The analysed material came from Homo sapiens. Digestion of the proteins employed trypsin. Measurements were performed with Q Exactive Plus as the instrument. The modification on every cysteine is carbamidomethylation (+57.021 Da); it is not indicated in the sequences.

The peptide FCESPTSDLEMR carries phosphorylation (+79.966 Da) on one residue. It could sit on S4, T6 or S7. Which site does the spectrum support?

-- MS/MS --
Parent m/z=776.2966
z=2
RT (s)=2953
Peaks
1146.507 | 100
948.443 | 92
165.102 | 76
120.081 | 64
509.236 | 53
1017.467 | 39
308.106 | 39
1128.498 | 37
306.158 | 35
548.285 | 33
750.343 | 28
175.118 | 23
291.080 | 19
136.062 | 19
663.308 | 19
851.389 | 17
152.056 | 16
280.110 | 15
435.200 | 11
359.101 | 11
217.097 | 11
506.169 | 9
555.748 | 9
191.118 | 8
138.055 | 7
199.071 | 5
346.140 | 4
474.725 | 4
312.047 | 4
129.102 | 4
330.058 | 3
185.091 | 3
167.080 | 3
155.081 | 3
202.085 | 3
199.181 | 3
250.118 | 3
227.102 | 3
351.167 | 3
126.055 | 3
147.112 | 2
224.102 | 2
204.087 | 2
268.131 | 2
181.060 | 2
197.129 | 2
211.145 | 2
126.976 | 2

The answer is S4, corresponding to FCES[Phospho]PTSDLEMR. Putting the modification on S4 matches y(8)++ at 474.725, y(7) at 851.389 and y(8) at 948.443; putting it on T6 does not. Modification at S4 explains y(6) at 750.343, y(7) at 851.389 and y(8) at 948.443; modification at S7 does not.

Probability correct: 99%
Ions assigned: imm(F) at 120.081; y(1) at 175.118; a(2) at 280.110; y(2) at 306.158; b(2) at 308.106; y(3) at 435.200; y(8)++ at 474.725; b(4)-H3PO4 at 506.169; y(9)-H3PO4++ at 509.236; y(4) at 548.285; y(5) at 663.308; y(6) at 750.343; y(7) at 851.389; y(8) at 948.443; y(9)-H3PO4 at 1017.467; y(10)-H3PO4 at 1146.507